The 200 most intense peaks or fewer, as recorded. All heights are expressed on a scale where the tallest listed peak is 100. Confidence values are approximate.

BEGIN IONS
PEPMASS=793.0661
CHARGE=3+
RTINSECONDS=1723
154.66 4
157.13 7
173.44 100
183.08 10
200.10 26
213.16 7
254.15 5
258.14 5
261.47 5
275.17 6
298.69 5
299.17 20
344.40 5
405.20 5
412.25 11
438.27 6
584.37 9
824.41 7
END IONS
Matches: {"AQVLIAPAM[+15.9949]NTNM[+15.9949]YENPIVQK": "highly likely, 90%"}
Modified residues: oxidation on M9 and oxidation on M13 | Formula: C103H169N27O33S2 | Calculated mass: 2376.1818 Da | Matched intensity: 39% | From protein: Coenzyme A biosynthesis bifunctional protein CoaBC (coaBC, Q182S7) | Organism: Clostridioides difficile | Neutral mass: 2376.176 Da
Peak annotations:
* 275.17 = y2
* 584.37 = y5
* 200.10 = b2
* 299.17 = b3
* 412.25 = b4
* 258.14 = y2-NH3
* 183.08 = b2-NH3
* 438.27 = int PIVQ

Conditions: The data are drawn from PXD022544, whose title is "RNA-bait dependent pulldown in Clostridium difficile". Material from Clostridioides difficile 630 was analysed. Enzyme used for proteolysis: trypsin. The fragmentation method was HCD, and the measurements were made on Orbitrap Fusion.